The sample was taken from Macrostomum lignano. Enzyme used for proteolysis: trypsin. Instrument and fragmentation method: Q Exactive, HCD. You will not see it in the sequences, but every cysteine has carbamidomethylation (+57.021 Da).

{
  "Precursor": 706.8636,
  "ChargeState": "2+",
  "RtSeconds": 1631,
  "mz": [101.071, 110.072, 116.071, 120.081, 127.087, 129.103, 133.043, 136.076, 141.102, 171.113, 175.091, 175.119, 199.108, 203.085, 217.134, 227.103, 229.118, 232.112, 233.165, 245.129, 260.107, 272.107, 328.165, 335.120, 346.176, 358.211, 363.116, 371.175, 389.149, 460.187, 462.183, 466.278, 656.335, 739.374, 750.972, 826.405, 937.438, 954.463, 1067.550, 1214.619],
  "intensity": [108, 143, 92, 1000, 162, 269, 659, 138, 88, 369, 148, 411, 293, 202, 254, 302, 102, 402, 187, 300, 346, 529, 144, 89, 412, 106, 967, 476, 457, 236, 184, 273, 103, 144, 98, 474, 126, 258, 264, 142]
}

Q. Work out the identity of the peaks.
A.
175.119,y1
466.278,y3
739.374,y6
826.405,y7
954.463,y8
1067.550,y9
1214.619,y10
656.335,y11++
199.108,b2
346.176,b3
937.438,y8-NH3
328.165,b3-H2O
171.113,a2
358.211,internal PFL
101.071,immonium Q
120.081,immonium F
136.076,immonium Y

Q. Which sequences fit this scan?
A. TPFLQSGTDYKR, 99%

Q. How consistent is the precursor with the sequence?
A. The expected m/z is 706.8621, making the error +2.2 ppm.